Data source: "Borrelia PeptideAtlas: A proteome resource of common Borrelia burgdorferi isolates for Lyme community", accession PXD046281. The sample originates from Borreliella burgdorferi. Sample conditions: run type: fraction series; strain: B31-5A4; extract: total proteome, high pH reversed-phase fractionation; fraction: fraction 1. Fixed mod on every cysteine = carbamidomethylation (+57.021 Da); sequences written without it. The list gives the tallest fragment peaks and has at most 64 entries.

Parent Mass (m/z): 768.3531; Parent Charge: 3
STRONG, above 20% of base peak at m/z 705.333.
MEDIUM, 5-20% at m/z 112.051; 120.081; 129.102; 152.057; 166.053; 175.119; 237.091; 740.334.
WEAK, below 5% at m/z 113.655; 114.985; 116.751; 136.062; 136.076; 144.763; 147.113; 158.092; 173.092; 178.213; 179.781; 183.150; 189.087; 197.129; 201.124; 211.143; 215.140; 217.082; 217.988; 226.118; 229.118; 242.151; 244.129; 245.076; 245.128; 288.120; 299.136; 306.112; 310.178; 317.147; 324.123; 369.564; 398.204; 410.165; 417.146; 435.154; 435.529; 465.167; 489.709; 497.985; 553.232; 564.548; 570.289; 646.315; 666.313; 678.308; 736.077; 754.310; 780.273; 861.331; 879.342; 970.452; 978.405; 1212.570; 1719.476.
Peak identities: -
Sequences that fit: unassigned
Measured neutral mass: 2302.037 Da